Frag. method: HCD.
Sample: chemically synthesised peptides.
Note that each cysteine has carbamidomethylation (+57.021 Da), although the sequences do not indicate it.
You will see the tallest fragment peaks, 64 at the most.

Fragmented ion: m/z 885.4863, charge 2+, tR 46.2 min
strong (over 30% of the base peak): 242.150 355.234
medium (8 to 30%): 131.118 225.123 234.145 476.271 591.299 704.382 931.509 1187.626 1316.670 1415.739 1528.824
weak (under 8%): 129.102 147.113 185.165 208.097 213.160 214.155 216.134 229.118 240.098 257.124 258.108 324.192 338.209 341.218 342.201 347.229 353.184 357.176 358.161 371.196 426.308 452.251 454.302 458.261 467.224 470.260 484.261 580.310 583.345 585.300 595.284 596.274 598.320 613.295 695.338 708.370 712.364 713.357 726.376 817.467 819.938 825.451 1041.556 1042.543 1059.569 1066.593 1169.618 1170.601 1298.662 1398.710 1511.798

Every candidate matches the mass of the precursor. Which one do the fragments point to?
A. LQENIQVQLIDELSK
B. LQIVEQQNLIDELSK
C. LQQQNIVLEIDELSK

Candidate B, LQIVEQQNLIDELSK. Matched b and y fragment ions: 14 for A, 19 for B and 9 for C.

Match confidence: 0.99
Peak labels: 147.11 y1; 234.15 y2; 347.23 y3; 476.27 y4; 591.30 y5; 704.38 y6; 817.47 y7; 931.51 y8; 1059.57 y9; 1187.63 y10; 1316.67 y11; 1415.74 y12; 708.37 y12++; 1528.82 y13; 242.15 b2; 355.23 b3; 454.30 b4; 583.35 b5; 1066.59 b9; 129.10 y1-H2O; 216.13 y2-H2O; 458.26 y4-H2O; 1041.56 y9-H2O; 1042.54 y9-NH3; 1169.62 y10-H2O; 1170.60 y10-NH3; 1298.66 y11-H2O; 1398.71 y12-NH3; 1511.80 y13-NH3; 819.94 y14-H2O++; 225.12 b2-NH3; 338.21 b3-NH3; 214.16 a2; 426.31 a4; 185.17 internal IV-CO; 213.16 internal IV; 229.12 internal VE; 240.10 internal EQ-H2O; 257.12 internal QQ; 258.11 internal EQ; 324.19 internal IVE-H2O; 341.22 internal QIV; 342.20 internal IVE; 357.18 internal VEQ; 358.16 internal IDE; 470.26 internal QIVE